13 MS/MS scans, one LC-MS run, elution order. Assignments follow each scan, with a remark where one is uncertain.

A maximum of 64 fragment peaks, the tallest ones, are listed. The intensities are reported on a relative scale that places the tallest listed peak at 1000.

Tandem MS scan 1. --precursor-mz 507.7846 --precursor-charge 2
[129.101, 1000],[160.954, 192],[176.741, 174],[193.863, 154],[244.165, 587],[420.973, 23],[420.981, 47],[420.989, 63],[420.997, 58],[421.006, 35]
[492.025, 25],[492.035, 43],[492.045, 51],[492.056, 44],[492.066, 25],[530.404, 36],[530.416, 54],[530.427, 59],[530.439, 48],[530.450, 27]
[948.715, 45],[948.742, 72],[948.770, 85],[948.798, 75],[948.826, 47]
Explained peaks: {"y2 +PK": 244.165, "y1-18": 129.101}
Ranked matches:
1. KLNESQAPK (prob. 0.40)

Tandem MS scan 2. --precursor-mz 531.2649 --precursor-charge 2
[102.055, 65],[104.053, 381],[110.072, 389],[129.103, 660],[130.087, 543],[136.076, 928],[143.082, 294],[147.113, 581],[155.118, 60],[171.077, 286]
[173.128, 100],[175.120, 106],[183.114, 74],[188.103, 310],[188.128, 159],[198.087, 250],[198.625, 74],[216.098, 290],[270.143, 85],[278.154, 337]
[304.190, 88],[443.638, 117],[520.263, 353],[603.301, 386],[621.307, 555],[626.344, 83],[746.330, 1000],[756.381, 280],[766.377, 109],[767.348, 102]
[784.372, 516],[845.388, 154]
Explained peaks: none
Ranked matches: none found

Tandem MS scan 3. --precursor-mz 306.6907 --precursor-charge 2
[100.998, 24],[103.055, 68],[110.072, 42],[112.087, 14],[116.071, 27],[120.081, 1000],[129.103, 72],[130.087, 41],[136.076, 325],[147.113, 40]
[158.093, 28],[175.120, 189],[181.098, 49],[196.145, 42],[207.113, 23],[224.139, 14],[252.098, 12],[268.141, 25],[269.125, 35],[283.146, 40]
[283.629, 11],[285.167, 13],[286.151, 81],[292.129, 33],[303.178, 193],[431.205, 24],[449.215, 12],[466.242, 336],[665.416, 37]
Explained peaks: none
Ranked matches: not identified

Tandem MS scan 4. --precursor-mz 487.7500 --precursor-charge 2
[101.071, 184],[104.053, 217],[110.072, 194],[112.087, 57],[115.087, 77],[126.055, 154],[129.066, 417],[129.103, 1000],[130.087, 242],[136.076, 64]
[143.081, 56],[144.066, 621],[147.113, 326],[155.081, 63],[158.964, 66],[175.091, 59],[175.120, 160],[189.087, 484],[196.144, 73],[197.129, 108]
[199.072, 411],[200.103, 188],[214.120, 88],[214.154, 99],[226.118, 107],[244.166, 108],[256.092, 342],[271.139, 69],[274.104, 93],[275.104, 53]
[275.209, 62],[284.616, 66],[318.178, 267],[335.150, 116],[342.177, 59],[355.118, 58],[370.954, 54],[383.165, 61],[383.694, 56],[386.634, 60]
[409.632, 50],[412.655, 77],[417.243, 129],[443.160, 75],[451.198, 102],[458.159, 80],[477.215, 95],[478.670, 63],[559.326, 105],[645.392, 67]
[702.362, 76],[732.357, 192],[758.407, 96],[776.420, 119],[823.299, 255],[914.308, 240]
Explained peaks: {"y1 +K": 147.113, "y3 +GN": 318.178, "y4 +V": 417.243, "y6 +AA": 559.326, "y9 +GAA": 758.407, "b3 +DTG": 274.104, "y1-18": 129.103, "y1-17": 130.087, "b2-18": 199.072, "b3-18": 256.092, "a2": 189.087, "int. GAA": 200.103, "int. AAA": 214.120, "int. VGN": 271.139, "int. AVGN": 342.177}
Ranked matches:
1. DTGAAAAVGNK (prob. 0.90)
PTMs: none; Precursor error: +2.6 ppm

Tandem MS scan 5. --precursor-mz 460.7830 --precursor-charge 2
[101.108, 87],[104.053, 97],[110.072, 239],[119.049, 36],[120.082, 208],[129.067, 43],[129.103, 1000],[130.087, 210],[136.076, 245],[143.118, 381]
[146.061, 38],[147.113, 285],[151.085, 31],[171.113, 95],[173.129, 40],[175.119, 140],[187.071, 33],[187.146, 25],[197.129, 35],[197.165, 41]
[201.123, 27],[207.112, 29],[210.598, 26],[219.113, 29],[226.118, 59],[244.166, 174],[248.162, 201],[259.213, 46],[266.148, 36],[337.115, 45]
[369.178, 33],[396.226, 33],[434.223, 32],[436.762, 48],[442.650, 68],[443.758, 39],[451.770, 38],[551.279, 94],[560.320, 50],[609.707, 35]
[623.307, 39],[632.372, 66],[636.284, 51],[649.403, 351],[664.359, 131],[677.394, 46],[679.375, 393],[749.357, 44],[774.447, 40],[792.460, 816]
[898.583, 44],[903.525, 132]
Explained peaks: none
Ranked matches: unidentified

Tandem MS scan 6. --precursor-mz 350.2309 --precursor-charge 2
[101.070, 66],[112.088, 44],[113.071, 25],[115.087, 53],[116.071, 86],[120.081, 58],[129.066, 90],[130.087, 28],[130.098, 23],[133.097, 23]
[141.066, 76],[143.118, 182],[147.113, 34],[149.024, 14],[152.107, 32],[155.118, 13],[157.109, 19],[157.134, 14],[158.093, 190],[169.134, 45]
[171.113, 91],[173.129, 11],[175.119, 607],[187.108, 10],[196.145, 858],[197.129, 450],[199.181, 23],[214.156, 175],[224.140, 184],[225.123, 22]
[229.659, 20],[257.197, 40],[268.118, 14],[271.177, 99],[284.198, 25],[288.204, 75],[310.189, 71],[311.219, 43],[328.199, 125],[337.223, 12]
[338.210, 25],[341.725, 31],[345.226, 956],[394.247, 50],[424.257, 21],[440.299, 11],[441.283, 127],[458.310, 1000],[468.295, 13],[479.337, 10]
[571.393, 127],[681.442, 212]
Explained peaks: none
Ranked matches: unidentified

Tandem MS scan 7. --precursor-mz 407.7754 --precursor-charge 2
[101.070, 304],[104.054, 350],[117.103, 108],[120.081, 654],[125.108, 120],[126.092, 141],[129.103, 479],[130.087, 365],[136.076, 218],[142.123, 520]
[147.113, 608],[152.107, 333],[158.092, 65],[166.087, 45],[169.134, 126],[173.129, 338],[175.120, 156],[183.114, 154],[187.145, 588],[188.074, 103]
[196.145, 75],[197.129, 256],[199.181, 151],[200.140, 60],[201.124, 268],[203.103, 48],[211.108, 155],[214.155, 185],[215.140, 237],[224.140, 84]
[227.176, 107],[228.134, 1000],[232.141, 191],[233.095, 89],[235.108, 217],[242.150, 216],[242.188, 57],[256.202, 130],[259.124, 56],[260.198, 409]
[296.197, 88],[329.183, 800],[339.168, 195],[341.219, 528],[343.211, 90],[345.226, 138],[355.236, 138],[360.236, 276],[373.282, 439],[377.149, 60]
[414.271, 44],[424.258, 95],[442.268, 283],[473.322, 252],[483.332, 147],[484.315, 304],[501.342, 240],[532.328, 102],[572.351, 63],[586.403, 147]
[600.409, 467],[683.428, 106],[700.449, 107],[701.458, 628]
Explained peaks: {"y1 +K": 147.113, "y2 +L": 260.198, "y3 +L": 373.282, "y4 +Q": 501.342, "y5 +V": 600.409, "y6 +T": 701.458, "b2 +LT": 215.140, "b4 +VQ": 442.268, "y1-18": 129.103, "y1-17": 130.087, "y2-18": 242.188, "y4-18": 483.332, "y4-17": 484.315, "b2-18": 197.129, "b3-18": 296.197, "b4-18": 424.258, "a2": 187.145, "a4": 414.271, "int. TVQ": 329.183, "int. VQL": 341.219, "int. QLL": 355.236, "imm Q": 101.070}
Ranked matches:
1. LTVQLLK (prob. 0.98)
PTMs: none; Precursor error: +4.7 ppm

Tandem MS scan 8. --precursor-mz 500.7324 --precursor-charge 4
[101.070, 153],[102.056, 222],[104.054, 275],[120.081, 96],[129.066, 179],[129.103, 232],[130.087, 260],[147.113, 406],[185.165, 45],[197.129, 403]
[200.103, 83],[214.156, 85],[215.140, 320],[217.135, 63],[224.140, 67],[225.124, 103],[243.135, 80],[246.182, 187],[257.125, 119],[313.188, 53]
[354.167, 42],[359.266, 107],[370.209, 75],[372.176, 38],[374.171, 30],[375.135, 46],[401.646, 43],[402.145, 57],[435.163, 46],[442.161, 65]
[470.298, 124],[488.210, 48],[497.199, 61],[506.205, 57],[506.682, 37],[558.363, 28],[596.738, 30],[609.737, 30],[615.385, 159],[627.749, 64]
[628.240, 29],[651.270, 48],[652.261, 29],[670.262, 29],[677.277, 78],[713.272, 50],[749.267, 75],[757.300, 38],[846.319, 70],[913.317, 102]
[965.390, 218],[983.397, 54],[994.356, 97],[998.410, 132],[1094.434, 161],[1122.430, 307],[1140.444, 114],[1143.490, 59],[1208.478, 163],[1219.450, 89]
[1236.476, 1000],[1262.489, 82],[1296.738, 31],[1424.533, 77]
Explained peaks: none
Ranked matches: unknown

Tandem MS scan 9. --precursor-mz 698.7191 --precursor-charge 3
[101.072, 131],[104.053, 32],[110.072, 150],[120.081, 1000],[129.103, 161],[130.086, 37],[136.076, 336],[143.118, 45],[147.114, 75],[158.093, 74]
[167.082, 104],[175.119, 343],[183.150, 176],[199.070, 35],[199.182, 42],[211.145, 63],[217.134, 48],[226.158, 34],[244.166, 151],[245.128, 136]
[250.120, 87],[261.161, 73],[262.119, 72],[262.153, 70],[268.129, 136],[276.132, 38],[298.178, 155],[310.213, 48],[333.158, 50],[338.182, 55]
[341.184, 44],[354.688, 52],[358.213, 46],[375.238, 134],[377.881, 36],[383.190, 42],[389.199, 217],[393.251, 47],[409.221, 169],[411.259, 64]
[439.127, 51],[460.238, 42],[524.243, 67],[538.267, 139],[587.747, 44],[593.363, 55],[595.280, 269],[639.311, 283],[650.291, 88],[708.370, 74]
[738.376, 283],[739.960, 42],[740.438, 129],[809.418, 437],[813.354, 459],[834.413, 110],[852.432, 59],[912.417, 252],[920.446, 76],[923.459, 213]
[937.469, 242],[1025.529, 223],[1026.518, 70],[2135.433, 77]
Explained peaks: none
Ranked matches: unassigned
Several fragments fit a peptide of similar m/z: HASLDALSGAFLVYC(cam)DLSR [z=3] - y1 175.119, y2 262.153, y3 375.238, b4 409.221, b5 524.243, b6 595.280, y5 650.291, b7 708.370, y6 813.354, b10 923.459

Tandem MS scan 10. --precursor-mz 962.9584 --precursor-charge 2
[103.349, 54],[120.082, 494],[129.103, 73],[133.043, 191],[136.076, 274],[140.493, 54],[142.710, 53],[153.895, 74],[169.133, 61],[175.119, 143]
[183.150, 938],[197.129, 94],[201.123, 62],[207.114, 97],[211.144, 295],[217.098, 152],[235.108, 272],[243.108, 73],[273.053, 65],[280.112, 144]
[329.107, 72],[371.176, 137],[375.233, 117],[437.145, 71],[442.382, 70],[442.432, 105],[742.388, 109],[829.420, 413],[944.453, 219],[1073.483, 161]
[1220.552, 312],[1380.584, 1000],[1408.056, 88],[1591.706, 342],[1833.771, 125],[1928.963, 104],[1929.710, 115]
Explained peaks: none
Ranked matches: unassigned
Several fragments fit a peptide of similar m/z: FSVPIC(cam)FEDSFGYISR [z=2] - y1 175.119, b2 235.108, y3 375.233, y6 742.388, y7 829.420, y8 944.453, y9 1073.483, y10 1220.552, y11 1380.584

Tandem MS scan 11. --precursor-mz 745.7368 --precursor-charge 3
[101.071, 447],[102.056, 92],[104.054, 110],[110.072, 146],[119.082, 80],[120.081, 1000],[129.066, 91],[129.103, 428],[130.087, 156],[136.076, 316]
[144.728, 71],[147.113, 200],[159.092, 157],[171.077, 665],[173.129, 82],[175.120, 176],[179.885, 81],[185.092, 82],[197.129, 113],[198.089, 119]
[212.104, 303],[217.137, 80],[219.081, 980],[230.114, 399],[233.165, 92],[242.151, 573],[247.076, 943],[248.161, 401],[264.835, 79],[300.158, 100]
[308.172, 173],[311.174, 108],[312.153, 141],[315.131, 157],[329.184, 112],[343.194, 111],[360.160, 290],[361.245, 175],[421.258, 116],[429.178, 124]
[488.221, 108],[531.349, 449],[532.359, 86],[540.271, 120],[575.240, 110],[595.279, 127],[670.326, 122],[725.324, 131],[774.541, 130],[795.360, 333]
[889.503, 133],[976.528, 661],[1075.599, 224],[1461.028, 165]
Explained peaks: none
Ranked matches: not identified
Several fragments fit a peptide of similar m/z: DMIQSLQTQIVSTQEGLLTK [z=3] - y1 147.113, b2 247.076, y2 248.161, b3 360.160, y3 361.245, b4 488.221, y5 531.349, y8 889.503, y9 976.528, y10 1075.599

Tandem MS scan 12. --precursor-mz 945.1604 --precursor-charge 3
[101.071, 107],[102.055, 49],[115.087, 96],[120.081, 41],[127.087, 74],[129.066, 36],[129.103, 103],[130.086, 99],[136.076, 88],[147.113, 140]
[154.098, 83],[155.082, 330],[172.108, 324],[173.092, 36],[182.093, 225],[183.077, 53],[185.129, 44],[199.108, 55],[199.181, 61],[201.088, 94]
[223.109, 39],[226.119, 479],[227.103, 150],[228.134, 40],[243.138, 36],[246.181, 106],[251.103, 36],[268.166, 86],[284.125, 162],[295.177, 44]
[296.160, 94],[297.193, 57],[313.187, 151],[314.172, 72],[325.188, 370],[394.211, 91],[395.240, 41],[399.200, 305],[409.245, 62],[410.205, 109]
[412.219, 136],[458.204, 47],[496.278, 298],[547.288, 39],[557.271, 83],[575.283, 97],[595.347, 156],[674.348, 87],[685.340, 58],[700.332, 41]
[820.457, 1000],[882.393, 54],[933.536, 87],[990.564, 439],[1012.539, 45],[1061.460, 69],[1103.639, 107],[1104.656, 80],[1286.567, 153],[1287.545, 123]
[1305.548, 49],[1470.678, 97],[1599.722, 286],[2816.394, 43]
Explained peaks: none
Ranked matches: no confident match

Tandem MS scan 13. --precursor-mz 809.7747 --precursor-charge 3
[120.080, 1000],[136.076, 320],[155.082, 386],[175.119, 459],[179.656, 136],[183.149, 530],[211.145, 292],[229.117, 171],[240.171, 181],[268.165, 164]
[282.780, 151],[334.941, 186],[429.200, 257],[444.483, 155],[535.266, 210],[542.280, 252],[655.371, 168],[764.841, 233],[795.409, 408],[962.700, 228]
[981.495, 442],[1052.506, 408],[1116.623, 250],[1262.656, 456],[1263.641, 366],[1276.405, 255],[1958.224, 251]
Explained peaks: none
Ranked matches: unassigned

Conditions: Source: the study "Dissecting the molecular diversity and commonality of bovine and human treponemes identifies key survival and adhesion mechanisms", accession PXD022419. Enzyme used for proteolysis: trypsin. Run on Q Exactive.